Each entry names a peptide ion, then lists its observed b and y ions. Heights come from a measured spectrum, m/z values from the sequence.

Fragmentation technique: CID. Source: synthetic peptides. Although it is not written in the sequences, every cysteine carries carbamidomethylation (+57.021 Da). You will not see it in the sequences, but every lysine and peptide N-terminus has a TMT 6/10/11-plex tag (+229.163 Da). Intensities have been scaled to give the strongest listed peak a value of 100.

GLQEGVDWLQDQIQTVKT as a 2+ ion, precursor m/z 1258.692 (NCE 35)
477.323(21)[y2] 576.392(7)[y3]
645.367(3)[y9²⁺] 657.377(1)[b4]
677.440(13)[y4] 701.909(4)[y10²⁺]
714.398(16)[b5] 794.948(5)[y11²⁺]
805.498(14)[y5] 813.467(5)[b6]
852.462(7)[y12²⁺] 901.996(7)[y13²⁺]
918.582(16)[y6] 928.494(11)[b7]
930.507(4)[y14²⁺] 995.028(16)[y15²⁺]
1046.641(42)[y7] 1059.057(5)[y16²⁺]
1114.573(78)[b8] 1115.599(32)[y17²⁺]
1161.668(18)[y8] 1199.163(95)[b17²⁺]
1227.657(100)[b9] 1289.726(11)[y9]
1355.716(16)[b10] 1402.810(36)[y10]
1470.743(49)[b11] 1588.890(3)[y11]
1598.801(14)[b12] 1703.917(1)[y12]
1711.885(13)[b13] 1802.985(5)[y13]
1839.944(7)[b14] 1940.992(4)[b15]

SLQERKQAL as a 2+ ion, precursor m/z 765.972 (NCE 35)
317.202(8)[b1] 422.248(1)[b5²⁺]
422.782(13)[y5²⁺] 430.286(8)[b2]
487.303(2)[y6²⁺] 551.333(4)[y7²⁺]
558.345(13)[b3] 600.877(18)[b6²⁺]
607.875(12)[y8²⁺] 664.906(81)[b7²⁺]
687.387(96)[b4] 688.456(77)[y4]
700.425(100)[b8²⁺] 843.489(11)[b5]
844.557(49)[y5] 973.599(7)[y6]
1101.658(8)[y7] 1200.746(2)[b6]
1214.742(7)[y8]

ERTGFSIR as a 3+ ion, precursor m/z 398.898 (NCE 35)
175.119(39)[y1] 188.121(3)[y3²⁺]
258.161(36)[b2²⁺] 261.655(4)[y4²⁺]
288.203(12)[y2] 308.684(7)[b3²⁺]
337.195(5)[b4²⁺] 340.690(4)[y6²⁺]
359.213(24)[b1] 375.235(78)[y3]
410.729(22)[b5²⁺] 418.741(37)[y7²⁺]
454.245(100)[b6²⁺] 510.787(70)[b7²⁺]
515.314(2)[b2] 522.303(25)[y4]
579.325(28)[y5] 680.373(19)[y6]
907.484(4)[b6]

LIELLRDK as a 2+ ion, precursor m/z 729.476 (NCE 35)
343.254(20)[b1] 376.276(90)[y1]
437.290(9)[y5²⁺] 456.338(16)[b2]
484.329(3)[b6²⁺] 491.303(22)[y2]
501.811(2)[y6²⁺] 541.842(28)[b7²⁺]
558.353(5)[y7²⁺] 585.381(31)[b3]
647.404(6)[y3] 698.465(19)[b4]
760.488(7)[y4] 811.549(8)[b5]
873.572(24)[y5] 967.650(14)[b6]
1002.615(16)[y6] 1082.677(100)[b7]
1115.699(26)[y7]

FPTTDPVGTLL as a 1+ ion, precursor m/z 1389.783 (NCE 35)
575.339(3)[b3] 599.376(6)[y6]
676.387(5)[b4] 791.414(100)[b5]
888.466(2)[b6] 987.535(16)[b7]
1013.551(24)[y10] 1044.556(6)[b8]
1145.604(14)[b9] 1258.688(24)[b10]

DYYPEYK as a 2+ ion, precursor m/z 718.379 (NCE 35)
345.197(27)[b1] 376.276(10)[y1]
383.221(1)[y4²⁺] 508.260(34)[b2]
539.339(35)[y2] 668.382(5)[y3]
671.324(70)[b3] 765.434(100)[y4]
768.377(2)[b4] 897.419(22)[b5]
928.498(25)[y5] 1060.483(7)[b6]
1091.561(21)[y6]

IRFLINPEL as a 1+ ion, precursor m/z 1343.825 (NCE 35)
499.355(6)[b2] 646.424(4)[b3]
759.508(7)[b4] 845.477(2)[y7]
872.592(14)[b5] 986.635(58)[b6]
1001.578(8)[y8] 1083.688(6)[b7]
1212.730(100)[b8]